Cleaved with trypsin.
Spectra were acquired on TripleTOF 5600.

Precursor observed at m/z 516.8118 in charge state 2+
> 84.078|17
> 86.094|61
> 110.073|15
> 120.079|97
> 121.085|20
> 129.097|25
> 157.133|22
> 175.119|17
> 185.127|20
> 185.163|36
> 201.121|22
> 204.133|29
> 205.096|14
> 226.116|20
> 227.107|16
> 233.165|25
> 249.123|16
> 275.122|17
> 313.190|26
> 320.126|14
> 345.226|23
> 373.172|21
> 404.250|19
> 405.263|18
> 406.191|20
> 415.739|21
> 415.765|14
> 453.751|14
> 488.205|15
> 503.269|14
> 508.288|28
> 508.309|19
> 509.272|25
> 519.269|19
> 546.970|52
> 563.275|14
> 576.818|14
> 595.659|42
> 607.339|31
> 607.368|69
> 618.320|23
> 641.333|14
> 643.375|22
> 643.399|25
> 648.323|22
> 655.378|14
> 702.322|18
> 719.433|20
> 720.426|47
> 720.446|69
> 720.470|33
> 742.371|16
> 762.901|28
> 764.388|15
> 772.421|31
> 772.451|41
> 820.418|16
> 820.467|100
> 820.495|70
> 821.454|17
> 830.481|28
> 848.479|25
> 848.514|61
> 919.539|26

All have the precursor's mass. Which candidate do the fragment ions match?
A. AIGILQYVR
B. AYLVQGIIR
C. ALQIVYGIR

Final answer: C, ALQIVYGIR.

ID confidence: very strong, 99%
Assigned peaks:
y5 607.37
y6 720.45
imm L/I 86.09
y7 848.51
y4 508.29
b3 313.19
y3 345.23
a2 157.13
b2 185.13
prec-NH3++ 508.31
y1 175.12